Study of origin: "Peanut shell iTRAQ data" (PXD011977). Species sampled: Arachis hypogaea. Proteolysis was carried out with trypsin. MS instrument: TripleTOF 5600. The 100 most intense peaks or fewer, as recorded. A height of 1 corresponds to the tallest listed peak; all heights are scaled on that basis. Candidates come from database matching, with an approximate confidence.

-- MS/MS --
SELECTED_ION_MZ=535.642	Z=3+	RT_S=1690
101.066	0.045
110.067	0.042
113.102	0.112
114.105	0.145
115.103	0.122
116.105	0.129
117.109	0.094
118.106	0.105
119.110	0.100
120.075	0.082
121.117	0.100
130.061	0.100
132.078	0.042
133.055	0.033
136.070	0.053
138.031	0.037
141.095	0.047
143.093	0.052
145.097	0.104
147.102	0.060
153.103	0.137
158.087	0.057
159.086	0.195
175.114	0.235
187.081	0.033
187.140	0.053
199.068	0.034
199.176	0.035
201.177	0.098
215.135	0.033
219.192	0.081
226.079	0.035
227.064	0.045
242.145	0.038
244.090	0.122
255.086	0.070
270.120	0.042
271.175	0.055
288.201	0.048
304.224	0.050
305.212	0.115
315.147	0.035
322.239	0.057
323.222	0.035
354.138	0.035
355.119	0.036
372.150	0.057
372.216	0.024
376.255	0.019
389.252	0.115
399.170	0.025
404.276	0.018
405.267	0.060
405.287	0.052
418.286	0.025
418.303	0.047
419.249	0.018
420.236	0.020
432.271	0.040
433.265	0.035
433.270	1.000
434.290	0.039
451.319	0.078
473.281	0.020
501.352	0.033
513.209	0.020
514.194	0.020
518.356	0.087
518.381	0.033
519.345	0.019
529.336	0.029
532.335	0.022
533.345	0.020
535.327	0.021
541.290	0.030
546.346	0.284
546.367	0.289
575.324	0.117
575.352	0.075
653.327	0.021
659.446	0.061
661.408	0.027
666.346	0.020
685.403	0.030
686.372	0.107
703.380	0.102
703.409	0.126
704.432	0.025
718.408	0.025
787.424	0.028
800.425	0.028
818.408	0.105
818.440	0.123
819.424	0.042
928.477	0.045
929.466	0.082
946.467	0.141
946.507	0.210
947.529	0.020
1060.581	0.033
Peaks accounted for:
* 433.27 = b1
* 546.35 = b2
* 114.11 = reporter
* 946.47 = y7
* 116.11 = reporter
* 115.10 = reporter
* 575.32 = y4
* 305.21 = whole tag
* 389.25 = y3
* 113.10 = reporter
* 686.37 = y5-NH3
* 118.11 = reporter
* 818.41 = y6
* 703.38 = y5
* 121.12 = reporter
* 119.11 = reporter
* 117.11 = reporter
* 518.36 = a2
* 659.45 = b3
* 405.27 = a1
* 372.15 = int. QDQ
* 271.18 = y2-NH3
* 288.20 = y2
* 928.48 = y7-H2O
* 529.34 = b2-NH3
* 372.22 = y3-NH3
Proposed peptide: [iTRAQ8plex]-QLLQDQWTLR
Certainty: 99%
PTMs: an iTRAQ 8-plex tag on the N-terminus
Theoretical neutral mass: 1603.8989 Da
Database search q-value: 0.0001
Residues whose order the peaks leave open: L9-R10